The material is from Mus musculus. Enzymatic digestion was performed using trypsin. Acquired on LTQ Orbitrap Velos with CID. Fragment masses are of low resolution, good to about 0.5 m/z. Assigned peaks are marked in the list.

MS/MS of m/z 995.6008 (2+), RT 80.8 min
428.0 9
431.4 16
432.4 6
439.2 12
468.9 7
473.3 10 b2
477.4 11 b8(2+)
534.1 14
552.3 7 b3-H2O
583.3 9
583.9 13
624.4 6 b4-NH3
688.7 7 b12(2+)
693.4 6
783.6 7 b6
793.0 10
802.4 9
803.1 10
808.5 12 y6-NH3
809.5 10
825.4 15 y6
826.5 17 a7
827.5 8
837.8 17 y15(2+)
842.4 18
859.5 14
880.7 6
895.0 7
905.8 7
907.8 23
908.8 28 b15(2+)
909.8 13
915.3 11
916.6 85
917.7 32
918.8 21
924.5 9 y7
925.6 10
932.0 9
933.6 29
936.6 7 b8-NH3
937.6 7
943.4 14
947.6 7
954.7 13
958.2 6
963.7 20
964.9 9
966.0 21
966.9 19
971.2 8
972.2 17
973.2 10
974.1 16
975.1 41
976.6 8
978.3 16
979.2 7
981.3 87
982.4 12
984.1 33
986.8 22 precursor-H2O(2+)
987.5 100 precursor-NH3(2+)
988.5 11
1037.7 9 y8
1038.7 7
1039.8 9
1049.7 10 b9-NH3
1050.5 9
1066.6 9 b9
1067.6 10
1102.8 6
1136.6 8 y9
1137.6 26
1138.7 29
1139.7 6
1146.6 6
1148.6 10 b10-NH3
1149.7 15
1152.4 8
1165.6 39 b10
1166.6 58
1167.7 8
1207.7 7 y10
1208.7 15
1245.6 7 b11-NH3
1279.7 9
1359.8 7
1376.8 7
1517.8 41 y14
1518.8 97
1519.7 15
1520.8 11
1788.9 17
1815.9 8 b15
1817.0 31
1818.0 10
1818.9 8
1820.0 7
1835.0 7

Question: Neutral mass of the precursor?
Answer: From (m/z − 1.00728) × 2 we get 1989.187 Da.

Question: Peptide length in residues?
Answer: The peptide is 16 residues long.

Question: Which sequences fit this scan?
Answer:
* (+229.16)-SRPAAAAVLVPLC(+125.05)LVR [confident]